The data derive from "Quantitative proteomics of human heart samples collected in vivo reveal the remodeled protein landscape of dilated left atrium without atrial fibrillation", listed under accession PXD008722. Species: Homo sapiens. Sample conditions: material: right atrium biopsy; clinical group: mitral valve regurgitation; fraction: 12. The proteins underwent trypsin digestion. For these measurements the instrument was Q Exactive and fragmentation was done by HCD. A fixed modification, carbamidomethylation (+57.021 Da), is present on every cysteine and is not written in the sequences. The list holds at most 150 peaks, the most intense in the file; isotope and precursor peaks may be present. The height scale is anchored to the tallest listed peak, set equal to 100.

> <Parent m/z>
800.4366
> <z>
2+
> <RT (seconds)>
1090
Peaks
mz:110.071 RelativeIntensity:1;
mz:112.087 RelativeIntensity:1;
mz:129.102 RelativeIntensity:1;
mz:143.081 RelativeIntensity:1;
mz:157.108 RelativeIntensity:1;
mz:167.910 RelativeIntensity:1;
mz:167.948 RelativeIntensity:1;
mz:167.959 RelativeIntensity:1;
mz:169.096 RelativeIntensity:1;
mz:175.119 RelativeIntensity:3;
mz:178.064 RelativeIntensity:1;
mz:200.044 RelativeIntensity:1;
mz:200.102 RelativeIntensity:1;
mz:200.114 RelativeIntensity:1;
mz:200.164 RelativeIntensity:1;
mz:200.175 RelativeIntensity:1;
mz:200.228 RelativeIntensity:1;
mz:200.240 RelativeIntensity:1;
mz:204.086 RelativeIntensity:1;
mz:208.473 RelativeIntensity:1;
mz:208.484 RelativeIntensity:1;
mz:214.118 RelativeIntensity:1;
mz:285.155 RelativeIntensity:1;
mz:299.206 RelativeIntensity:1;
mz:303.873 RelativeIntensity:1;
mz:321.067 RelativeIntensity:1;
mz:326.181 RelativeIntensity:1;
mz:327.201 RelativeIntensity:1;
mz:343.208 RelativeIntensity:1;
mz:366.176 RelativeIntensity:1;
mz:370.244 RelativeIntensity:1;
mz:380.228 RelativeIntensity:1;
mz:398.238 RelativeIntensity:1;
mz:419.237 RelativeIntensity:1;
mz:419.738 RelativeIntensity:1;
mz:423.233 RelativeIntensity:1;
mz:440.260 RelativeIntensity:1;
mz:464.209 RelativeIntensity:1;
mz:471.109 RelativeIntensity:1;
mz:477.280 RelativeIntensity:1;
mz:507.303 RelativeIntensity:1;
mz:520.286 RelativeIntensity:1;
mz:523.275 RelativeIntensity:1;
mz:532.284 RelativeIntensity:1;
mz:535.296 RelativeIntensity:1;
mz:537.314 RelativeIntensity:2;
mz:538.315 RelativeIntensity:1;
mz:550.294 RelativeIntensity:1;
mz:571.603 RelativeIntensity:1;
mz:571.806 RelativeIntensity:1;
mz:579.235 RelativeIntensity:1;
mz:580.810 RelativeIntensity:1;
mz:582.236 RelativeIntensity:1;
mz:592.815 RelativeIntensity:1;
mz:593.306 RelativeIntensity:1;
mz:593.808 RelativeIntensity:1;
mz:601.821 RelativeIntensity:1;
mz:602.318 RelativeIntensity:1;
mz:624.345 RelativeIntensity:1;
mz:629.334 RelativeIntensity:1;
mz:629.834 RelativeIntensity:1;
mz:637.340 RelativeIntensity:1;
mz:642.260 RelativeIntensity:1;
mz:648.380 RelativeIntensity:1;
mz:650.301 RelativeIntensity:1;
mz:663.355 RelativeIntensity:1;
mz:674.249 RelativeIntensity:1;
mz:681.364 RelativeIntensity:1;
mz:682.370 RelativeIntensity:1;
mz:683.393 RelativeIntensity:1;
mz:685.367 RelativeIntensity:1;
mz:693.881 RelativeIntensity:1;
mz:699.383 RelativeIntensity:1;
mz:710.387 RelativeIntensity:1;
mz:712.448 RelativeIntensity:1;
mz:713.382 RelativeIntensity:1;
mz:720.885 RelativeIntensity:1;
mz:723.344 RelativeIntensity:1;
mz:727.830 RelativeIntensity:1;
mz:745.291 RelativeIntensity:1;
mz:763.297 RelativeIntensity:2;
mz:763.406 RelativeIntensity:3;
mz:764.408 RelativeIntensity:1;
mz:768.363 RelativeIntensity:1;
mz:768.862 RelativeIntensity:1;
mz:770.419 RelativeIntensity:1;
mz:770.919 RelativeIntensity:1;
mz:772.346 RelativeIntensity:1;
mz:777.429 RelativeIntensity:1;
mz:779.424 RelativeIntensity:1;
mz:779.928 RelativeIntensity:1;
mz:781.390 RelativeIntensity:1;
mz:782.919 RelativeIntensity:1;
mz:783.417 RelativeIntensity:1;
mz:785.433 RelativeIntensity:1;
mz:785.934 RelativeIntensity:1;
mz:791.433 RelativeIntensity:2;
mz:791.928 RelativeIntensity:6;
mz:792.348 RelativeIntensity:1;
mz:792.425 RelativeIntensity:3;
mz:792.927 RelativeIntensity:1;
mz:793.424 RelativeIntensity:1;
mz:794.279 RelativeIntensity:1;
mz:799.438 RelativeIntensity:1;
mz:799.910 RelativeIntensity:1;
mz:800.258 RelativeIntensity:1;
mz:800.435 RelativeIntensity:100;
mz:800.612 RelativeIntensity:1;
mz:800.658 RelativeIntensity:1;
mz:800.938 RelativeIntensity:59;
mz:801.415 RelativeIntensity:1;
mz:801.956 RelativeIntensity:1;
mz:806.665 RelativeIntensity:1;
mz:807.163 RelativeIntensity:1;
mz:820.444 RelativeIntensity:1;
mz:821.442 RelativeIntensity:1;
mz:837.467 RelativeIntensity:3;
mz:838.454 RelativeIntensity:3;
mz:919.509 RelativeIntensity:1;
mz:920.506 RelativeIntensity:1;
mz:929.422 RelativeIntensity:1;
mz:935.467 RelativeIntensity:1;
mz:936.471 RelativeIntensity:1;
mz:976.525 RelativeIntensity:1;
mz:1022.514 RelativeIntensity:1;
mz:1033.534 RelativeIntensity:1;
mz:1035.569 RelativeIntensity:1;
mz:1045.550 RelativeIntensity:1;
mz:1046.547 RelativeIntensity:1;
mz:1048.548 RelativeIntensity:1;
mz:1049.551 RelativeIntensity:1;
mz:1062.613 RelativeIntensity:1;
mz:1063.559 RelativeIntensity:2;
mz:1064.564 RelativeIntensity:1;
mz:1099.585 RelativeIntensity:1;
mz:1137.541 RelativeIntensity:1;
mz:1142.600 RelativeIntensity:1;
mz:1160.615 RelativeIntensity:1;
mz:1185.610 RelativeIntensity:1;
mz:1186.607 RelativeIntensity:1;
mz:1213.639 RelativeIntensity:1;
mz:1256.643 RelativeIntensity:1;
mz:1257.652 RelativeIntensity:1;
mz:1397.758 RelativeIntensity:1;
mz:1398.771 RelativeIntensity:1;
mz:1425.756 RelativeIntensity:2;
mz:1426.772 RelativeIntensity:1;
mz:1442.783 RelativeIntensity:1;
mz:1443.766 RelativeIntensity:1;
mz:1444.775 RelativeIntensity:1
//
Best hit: AAALAHLDRGSPPPAR - high, 99%
Mods: none | Calculated mass: 1598.8641 Da | Matched intensity: 88% | Precursor neutral mass: 1598.859 Da
Annotation: 110.071 = immonium H | 112.087 = immonium R-NH3 | 143.081 = b2+ | 157.108 = y1-H2O+ | 169.096 = internal PA | 175.119 = y1+ | 214.118 = b3+ | 299.206 = a4+ | 326.181 = y3-NH3+ | 327.201 = b4+ | 343.208 = y3+ | 366.176 = internal HLD | 370.244 = a5+ | 380.228 = b5-H2O+ | 398.238 = b5+ | 419.237 = y8++ | 419.738 = y8++ 13C | 423.233 = y4-NH3+ | 440.260 = y4+ | 507.303 = a6+ | 520.286 = y5-NH3+ | 523.275 = b11-H2O++ | 532.284 = b11++ | 535.296 = b6+ | 537.314 = y5+ | 538.315 = y5+ 13C | 571.806 = b12-H2O++ | 580.810 = b12++ | 592.815 = y11-H2O++ | 593.306 = y11-NH3++ | 593.808 = y11-NH3++ 13C | 601.821 = y11++ | 602.318 = y11++ 13C | 624.345 = y6+ | 629.334 = b13++ | 629.834 = b13++ 13C | 637.340 = y12++ | 648.380 = b7+ | 663.355 = y7-H2O+ | 681.364 = y7+ | 682.370 = y7+ 13C | 685.367 = y13-NH3++ | 693.881 = y13++ | 713.382 = b15++ | 720.885 = y14-NH3++ | 763.406 = b8+ | 764.408 = b8+ 13C | 791.433 = p-H2O++ | 791.928 = p-NH3++ | 792.425 = p-NH3++ 13C | 792.927 = p-NH3++ 13C2 | 793.424 = p-NH3++ 13C3 | 800.435 = p++ | 800.938 = p++ 13C | 820.444 = y8-NH3+ | 821.442 = y8-NH3+ 13C | 837.467 = y8+ | 919.509 = b9+ | 920.506 = b9+ 13C | 935.467 = y9-NH3+ | 936.471 = y9-NH3+ 13C | 976.525 = b10+ | 1035.569 = a11+ | 1045.550 = b11-H2O+ | 1046.547 = b11-H2O+ 13C | 1048.548 = y10-NH3+ | 1049.551 = y10-NH3+ 13C | 1063.559 = b11+ | 1064.564 = b11+ 13C | 1142.600 = b12-H2O+ | 1160.615 = b12+ | 1185.610 = y11-NH3+ | 1186.607 = y11-NH3+ 13C | 1256.643 = y12-NH3+ | 1257.652 = y12-NH3+ 13C | 1397.758 = a15+ | 1398.771 = a15+ 13C | 1425.756 = b15+ | 1426.772 = b15+ 13C